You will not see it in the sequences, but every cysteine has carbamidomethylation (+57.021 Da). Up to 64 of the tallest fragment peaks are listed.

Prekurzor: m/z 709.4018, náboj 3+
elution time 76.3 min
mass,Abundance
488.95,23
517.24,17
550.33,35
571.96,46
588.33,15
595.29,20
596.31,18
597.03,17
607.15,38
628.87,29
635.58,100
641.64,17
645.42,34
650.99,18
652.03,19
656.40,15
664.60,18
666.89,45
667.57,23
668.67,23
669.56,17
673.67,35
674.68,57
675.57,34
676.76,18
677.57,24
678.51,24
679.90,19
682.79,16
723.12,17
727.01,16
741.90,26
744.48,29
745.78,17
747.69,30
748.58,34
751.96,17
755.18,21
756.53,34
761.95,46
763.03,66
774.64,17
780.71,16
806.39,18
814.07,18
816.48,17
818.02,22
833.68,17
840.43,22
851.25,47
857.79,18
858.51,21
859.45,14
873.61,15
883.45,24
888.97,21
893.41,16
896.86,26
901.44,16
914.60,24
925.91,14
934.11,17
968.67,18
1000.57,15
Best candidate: LPGQYSLAAVVLGLVQS[+27.9949]LNR (35%)
Fragment matches:
517.24: y4
550.33: b11²⁺
607.15: b12²⁺
635.58: b13²⁺
645.42: y5
744.48: y6
901.44: b9
914.60: y8
1000.57: b10

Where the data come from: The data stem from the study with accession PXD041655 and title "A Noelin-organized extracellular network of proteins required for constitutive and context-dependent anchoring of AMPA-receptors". Species listed for the study: Mus musculus and Rattus norvegicus. Recorded for this sample: method: Orbitrap Elite, nanoLC-MS/MS, CID top-10, positive; genotype: Noelin-1/2/3 triple knockout; treatment: affinity purification with anti-GluA1-4 antibody mix. Protein cleavage by trypsin. Fragmentation mode: CID. Low-resolution MS/MS; allow 0.5 m/z on fragment masses.